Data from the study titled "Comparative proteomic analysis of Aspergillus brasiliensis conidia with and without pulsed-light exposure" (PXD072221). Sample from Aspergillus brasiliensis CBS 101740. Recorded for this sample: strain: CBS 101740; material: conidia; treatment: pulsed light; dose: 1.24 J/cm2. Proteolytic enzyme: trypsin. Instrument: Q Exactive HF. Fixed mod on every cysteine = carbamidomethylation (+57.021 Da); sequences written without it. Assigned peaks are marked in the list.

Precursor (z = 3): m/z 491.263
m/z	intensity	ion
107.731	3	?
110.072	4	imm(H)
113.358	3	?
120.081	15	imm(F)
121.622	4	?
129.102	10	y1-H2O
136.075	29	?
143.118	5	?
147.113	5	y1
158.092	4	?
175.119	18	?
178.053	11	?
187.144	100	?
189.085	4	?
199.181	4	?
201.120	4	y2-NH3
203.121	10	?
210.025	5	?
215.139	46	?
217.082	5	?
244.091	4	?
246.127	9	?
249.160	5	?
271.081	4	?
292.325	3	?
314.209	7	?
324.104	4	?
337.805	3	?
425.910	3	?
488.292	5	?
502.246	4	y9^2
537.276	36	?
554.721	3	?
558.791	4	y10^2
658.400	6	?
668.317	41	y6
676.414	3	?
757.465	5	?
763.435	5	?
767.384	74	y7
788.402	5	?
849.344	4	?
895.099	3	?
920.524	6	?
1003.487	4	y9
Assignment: AANVIHVVDFGMAK, good, 85%
Calculated mass: 1470.7653 Da
Matched intensity: 31%
Bonds covered: 5 of 13
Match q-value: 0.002
Source protein: non-specific serine/threonine protein kinase (ASPBRDRAFT_197424, A0A1L9UGD3)
Residues: 147-160
Protein's organism: Aspergillus brasiliensis